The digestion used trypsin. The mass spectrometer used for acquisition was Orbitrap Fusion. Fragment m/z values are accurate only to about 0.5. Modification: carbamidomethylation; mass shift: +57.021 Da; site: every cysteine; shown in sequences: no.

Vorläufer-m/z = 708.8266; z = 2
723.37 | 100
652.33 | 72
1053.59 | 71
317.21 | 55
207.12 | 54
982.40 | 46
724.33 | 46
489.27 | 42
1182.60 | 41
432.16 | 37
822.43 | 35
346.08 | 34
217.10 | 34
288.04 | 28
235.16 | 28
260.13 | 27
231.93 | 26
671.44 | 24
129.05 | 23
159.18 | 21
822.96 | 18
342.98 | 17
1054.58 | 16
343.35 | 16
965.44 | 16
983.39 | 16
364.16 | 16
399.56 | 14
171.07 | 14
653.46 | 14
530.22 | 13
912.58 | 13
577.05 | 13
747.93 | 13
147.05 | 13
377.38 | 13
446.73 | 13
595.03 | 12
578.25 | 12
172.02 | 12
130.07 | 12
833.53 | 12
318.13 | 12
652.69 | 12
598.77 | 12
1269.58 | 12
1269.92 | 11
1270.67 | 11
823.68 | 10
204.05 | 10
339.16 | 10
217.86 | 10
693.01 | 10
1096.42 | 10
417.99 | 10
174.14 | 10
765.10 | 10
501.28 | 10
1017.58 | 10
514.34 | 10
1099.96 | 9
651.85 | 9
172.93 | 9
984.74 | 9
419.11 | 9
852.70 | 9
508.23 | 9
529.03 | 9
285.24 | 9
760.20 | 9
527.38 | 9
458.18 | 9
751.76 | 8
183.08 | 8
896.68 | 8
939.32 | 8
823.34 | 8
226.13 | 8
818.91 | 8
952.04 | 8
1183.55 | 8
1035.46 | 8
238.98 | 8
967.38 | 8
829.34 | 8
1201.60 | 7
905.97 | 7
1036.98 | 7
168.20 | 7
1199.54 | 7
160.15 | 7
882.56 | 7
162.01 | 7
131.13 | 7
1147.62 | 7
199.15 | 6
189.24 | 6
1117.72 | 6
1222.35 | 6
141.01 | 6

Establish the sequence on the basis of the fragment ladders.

Precursor neutral mass is 1415.639 Da (m/z 708.8266, charge state 2+).

y ions: C-terminus first, starting mass water plus a proton (19.018):
y1 147.05: +128.03 = K/Q
y2 260.13: +113.08 = L/I
y3 317.21: +57.08 = G
y4 432.16: +114.95 = D
y5 489.27: +57.11 = G
y6 652.33: +163.06 = Y
y7 723.37: +71.04 = A
y8 822.43: +99.06 = V
y9 982.40: +159.97 = C(+57.02)
y10 1053.59: +71.19 = A
y11 1182.60: +129.01 = E
y12 1269.58: +86.98 = S
MH+ minus the last y ion: 147.07 = F

b ions, from the N-terminus, starting at a proton (1.007):
b2 235.16: +234.15 = possibly A + Y, or F + S, or H + P, or M(+15.99) + S
b3 364.16: +129.00 = E
b5 595.03: +230.87 = possibly A + C(+57.02)

The peptide FSEACVAYGDGLK is the match, with a theoretical mass of 1415.639 Da. The ladders do not distinguish L from I or K from Q.

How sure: 99%
Assignments: y1 at 147.05, y2 at 260.13, y3 at 317.21, y4 at 432.16, y5 at 489.27, y6 at 652.33, y7 at 723.37, y8 at 822.43, y9 at 982.40, y10 at 1053.59, y10^2 at 527.38, y11 at 1182.60, y12 at 1269.58, b2 at 235.16, b3 at 364.16, b5 at 595.03, y1-H2O at 129.05, y9-NH3 at 965.44, y10-H2O at 1035.46, b2-H2O at 217.10, b3-H2O at 346.08, b9-H2O at 967.38, a2 at 207.12, y7 isotope at 724.33, y9 isotope at 983.39, y10 isotope at 1054.58, y11 isotope at 1183.55